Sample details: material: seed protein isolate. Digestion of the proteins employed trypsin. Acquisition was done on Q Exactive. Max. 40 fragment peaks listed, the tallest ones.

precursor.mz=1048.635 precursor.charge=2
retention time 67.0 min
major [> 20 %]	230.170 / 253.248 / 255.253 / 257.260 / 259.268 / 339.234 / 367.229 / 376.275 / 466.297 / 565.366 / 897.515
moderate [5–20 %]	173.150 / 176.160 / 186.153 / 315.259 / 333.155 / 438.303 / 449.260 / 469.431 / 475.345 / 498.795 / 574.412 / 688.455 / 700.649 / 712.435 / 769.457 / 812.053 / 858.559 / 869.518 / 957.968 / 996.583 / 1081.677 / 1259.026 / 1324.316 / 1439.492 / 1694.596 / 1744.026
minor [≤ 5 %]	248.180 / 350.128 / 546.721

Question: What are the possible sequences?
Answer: (+229.16)-HVVFGQVIEGLNVVK(+229.16)
Assignment confidence: confident, 99%

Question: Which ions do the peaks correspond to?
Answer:
m/z 230.170: cleaved tag
m/z 333.155: int. FGQ
m/z 339.234: a1
m/z 367.229: b1
m/z 376.275: y1
m/z 438.303: a2
m/z 466.297: b2
m/z 475.345: y2
m/z 498.795: b7(2+)
m/z 565.366: b3
m/z 574.412: y3
m/z 688.455: y4
m/z 712.435: b4
m/z 769.457: b5
m/z 858.559: y6
m/z 869.518: a6
m/z 897.515: b6
m/z 996.583: b7

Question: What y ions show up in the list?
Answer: y1, y2, y3, y4 and y6.

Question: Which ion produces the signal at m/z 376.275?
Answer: m/z 376.275, ion y1, the last residue (K), charge 1+.